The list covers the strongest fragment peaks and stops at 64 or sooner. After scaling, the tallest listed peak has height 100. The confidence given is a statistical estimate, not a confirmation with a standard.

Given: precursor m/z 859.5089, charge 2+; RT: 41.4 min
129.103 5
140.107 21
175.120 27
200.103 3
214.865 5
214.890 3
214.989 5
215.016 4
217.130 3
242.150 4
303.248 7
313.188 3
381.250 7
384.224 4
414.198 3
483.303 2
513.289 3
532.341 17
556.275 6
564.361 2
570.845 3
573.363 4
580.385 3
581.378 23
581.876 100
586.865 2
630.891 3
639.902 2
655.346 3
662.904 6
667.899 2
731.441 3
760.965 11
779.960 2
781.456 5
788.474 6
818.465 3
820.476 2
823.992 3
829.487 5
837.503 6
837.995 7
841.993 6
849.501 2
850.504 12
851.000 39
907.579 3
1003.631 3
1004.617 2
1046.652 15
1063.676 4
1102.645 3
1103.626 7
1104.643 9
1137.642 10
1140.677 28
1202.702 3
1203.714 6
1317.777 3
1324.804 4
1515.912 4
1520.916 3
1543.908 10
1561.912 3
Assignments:
175.120 → y1
200.103 → b3
242.150 → int GK[Propionyl]
313.188 → int AGK[Propionyl]
384.224 → b4
414.198 → int GK[Propionyl]GD
483.303 → int PTKR
532.341 → y9++
556.275 → b6
573.363 → y10-NH3++
581.378 → y5
581.876 → y10++
655.346 → b7
667.899 → y12++
779.960 → y14-NH3++
788.474 → y14++
823.992 → y15++
850.504 → p-H2O++
851.000 → p-NH3++
1046.652 → y9-NH3
1063.676 → y9
1137.642 → b11
1317.777 → y12-NH3
1515.912 → a15
1543.908 → b15
Peptide matches:
1. AAGK[Propionyl]GDVPTKRPPVLR [90%]
Chemical formula: C76H132N24O21; Calculated mass: 1716.9999 Da; Precursor error: +2.0 ppm; Bonds covered: 8 of 15

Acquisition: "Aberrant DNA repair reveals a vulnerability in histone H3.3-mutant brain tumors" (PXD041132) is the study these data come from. The sample originates from Homo sapiens. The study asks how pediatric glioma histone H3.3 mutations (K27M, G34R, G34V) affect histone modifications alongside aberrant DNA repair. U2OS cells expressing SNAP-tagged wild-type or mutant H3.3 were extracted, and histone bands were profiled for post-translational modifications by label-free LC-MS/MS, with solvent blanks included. Sample details: strain: U2OS; material: cells (histone gel bands from total extract). Proteolysis: trypsin. Recorded with HCD fragmentation (instrument: Q Exactive HF).